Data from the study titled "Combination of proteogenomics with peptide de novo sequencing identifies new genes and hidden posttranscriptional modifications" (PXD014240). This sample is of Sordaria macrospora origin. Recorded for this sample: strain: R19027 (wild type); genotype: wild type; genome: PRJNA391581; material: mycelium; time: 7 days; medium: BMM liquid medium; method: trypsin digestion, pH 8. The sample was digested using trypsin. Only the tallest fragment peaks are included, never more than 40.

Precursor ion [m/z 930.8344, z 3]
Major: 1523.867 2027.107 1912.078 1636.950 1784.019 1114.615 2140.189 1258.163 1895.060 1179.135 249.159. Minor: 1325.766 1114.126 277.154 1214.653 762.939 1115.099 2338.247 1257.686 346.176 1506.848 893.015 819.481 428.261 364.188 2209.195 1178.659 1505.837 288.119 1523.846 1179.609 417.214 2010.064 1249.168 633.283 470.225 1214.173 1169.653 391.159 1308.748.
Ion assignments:
428.261: y4
1325.766: y12
1523.867: y14 +PT
1636.950: y15 +L
1784.019: y16 +F
1912.078: y17 +Q
2027.107: y18 +D
2140.189: y19 +L
1114.126: y20 2+ +S
277.154: b2 +YL
364.188: b3 +S
1308.748: y12-NH3
1506.848: y14-NH3
1895.060: y17-NH3
2010.064: y18-NH3
2209.195: y20-H2O
2338.247: y21-H2O
1249.168: y23-NH3 2+
346.176: b3-H2O
417.214: b4-H2O
633.283: b6-H2O
249.159: a2
288.119: SAE internal
391.159: DQF internal
Peptide call: YLSAESLDQFLPTPISMSILRPVGR [firm]
Mods: none
Molecular formula: C126H204N32O37S
Theoretical neutral mass: 2789.4786 Da
Mass error: +1.0 ppm
Share of listed intensity explained: 77%
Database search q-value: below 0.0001
Species: Sordaria macrospora
Precursor neutral mass: 2789.481 Da
Order taken from the database: Y1-L2, A4-E5, P12-T13, P14-R21, P22-R25